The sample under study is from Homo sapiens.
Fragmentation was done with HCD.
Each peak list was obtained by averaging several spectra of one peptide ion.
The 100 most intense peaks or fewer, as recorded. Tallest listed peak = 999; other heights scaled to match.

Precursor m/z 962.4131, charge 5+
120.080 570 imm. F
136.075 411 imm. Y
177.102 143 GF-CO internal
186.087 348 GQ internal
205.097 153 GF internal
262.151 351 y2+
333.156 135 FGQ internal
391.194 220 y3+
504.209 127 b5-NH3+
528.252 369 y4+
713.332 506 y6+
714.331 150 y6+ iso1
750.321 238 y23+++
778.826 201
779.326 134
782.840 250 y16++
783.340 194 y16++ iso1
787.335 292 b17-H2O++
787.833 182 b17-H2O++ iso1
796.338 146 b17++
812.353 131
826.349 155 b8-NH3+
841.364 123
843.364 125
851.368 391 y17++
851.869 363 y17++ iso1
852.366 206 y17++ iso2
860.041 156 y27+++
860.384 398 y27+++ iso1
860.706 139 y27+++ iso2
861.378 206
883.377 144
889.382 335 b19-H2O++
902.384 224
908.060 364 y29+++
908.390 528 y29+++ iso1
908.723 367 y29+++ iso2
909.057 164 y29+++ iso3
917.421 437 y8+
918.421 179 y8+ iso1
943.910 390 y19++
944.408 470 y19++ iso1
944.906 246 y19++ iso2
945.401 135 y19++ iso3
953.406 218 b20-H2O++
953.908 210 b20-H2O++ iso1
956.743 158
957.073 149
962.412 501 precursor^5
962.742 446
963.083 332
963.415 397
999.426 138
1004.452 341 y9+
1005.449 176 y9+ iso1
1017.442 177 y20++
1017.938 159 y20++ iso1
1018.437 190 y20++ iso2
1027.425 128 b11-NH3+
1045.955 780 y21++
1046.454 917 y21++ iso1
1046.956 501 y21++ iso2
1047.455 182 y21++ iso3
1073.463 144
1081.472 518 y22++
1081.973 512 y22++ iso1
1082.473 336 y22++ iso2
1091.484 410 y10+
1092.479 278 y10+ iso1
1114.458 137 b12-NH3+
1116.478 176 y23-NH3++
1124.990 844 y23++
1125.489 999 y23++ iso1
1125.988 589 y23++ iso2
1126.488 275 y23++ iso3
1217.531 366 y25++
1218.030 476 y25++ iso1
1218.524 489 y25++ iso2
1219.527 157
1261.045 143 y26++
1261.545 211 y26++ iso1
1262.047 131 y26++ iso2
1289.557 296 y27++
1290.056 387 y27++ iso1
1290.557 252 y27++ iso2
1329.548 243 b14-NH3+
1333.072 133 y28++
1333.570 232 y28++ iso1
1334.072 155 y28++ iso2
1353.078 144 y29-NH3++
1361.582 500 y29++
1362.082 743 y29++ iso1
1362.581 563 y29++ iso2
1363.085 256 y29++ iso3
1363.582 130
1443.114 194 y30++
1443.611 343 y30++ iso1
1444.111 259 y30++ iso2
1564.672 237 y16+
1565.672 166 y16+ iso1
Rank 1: QTSGFGQHGSGSSQSTGFGQYGSGSGQSAGFGQHGSGSGQSSGFGQHESR, probability 0.99
Mods: none
Molecular formula: C196H283N67O77
Theoretical neutral mass: 4807.0289 Da
Matched intensity: 89%
Protein match: Filaggrin-2 (FLG2, Q5D862)
Location: 790-839